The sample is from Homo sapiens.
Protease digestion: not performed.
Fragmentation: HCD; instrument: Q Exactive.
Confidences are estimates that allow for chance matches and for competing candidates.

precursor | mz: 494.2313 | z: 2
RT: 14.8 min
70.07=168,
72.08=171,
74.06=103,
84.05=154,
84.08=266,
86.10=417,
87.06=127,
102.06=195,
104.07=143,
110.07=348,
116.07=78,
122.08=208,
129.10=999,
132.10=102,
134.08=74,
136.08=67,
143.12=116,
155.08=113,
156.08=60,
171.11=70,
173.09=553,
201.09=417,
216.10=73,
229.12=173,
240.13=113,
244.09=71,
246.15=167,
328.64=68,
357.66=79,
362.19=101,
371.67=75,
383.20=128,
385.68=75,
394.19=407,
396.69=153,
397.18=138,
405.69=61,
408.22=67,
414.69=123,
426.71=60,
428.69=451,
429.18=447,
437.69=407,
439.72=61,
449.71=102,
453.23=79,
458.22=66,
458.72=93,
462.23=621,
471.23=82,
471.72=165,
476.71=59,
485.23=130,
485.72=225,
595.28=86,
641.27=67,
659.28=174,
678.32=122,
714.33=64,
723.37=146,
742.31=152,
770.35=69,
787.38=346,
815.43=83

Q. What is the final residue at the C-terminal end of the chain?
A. L/I, that is, leucine or isoleucine.

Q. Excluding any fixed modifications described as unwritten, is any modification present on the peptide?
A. Yes, namely oxidation on M5.

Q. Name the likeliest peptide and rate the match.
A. AEKEM(ox)HNL
Chance of being right: 99%

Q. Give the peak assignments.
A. immonium E-H2O 84.05, immonium K-NH3 84.08, immonium L/I 86.10, immonium N 87.06, immonium E 102.06, immonium H 110.07, y1 132.10, a2 173.09, b2 201.09, y2-NH3 229.12, y2 246.15, y6-CH4SO++ 362.19, b6++ 371.67, y3 383.20, y6-NH3++ 385.68, y6++ 394.19, b7++ 428.69, y7-H2O++ 449.71, b4 458.22, p-CH4SO++ 462.23, p-H2O++ 485.23, p-NH3++ 485.72, y5-CH4SO 595.28, y5-H2O 641.27, y5 659.28, b6-CH4SO 678.32, a6 714.33, y6-CH4SO 723.37, b6 742.31, y6-NH3 770.35, y6 787.38